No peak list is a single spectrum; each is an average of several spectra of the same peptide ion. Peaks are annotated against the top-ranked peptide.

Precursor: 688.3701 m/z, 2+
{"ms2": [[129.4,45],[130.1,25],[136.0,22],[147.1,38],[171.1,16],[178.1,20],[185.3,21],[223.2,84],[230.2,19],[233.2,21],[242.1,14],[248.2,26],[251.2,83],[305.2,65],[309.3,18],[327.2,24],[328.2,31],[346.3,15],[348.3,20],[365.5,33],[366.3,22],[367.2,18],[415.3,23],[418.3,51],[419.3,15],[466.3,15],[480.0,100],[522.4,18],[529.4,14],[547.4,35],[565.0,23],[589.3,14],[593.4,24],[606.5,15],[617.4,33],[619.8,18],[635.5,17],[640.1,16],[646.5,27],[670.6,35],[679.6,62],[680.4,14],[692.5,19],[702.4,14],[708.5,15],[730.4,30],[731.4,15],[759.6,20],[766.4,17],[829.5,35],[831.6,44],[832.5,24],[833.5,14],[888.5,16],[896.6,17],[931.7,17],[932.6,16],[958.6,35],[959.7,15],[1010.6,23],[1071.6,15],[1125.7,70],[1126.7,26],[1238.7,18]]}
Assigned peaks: y(1) 147.1 | y(2) 248.2 | y(3) 305.2 | y(4) 418.3 | y(5) 547.4 | y(6) 646.5 | y(7) 759.6 | y(8) 896.6 | y(9) 1010.6 | y(10) 1125.7 | y(11) 1238.7 | b(2) 251.2 | b(3) 366.3 | b(5) 617.4 | b(6) 730.4 | b(7) 829.5 | b(7)++ 415.3 | b(8) 958.6 | b(8)++ 480.0 | b(9) 1071.6 | b(10)++ 565.0 | y(1)-NH3 130.1 | y(2)-H2O 230.2 | y(5)-H2O 529.4 | b(2)-H2O 233.2 | b(3)-H2O 348.3 | a(2) 223.2 | a(5) 589.3 | a(6) 702.4 | parent-H2O++ 679.6 | y(4) isotope 419.3 | b(6) isotope 731.4 | b(8) isotope 959.7 | y(10) isotope 1126.7
Possible identities:
- HLDNHLVEIGTK (99%)
Mods: none
Matched intensity: 64%

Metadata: Source organism: Zea mays. Acquired with HCD fragmentation. The fragment scans are low resolution (about ±0.5 m/z).